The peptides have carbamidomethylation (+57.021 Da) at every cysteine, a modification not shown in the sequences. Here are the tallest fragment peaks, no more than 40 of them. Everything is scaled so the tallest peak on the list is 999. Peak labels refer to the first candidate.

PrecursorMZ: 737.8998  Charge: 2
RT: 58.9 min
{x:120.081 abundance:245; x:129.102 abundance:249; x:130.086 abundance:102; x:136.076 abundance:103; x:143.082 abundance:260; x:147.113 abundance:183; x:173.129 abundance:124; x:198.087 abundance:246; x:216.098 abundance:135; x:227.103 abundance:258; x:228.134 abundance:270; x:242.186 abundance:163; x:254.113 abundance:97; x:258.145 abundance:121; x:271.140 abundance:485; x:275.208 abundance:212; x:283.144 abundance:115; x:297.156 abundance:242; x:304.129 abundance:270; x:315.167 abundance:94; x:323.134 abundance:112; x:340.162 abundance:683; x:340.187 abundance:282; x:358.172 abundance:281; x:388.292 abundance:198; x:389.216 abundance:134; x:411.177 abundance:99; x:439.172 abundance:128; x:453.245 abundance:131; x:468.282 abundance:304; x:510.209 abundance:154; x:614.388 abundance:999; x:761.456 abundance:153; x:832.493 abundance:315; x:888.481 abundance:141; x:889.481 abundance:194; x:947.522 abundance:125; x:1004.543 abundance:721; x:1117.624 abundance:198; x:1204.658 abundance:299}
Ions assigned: imm. F = 120.081; y1-H2O+ = 129.102; y1-NH3+ = 130.086; b1+ = 143.082; y1+ = 147.113; int(QS-H2O) = 198.087; int(QS) = 216.098; int(PE) = 227.103; int(LK) = 242.186; b2-NH3+ = 254.113; int(SLG) = 258.145; b2+ = 271.140; y2+ = 275.208; b3-H2O+ = 340.162; int(PEL) = 340.187; b3+ = 358.172; y3+ = 388.292; b4-H2O+ = 453.245; int(PELK) = 468.282; y5+ = 614.388; y6+ = 761.456; y7+ = 832.493; y8+ = 947.522; y9+ = 1004.543; y10+ = 1117.624; y11+ = 1204.658
Matches:
#1 (carb)-VQSLGDAFPELKK: 0.99
PTMs: carbamylation on the N-terminus
Formula: C66H107N17O21
Calculated monoisotopic mass: 1473.7827 Da
Mass error: +1.6 ppm
Matched intensity: 77%
Organism: Homo sapiens
Order not fixed by the main ion series: P9-E10

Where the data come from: The material is from Homo sapiens. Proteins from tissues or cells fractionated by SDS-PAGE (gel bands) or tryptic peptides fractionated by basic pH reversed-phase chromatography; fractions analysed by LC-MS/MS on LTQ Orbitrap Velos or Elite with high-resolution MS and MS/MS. Recorded for this sample: clinical group: histologically normal; time: adult; material: monocytes; extract: basic reversed-phase peptide fractionation; method: basic reversed-phase fractionation, LTQ Orbitrap Elite; fraction: 26. Ions fragmented via HCD.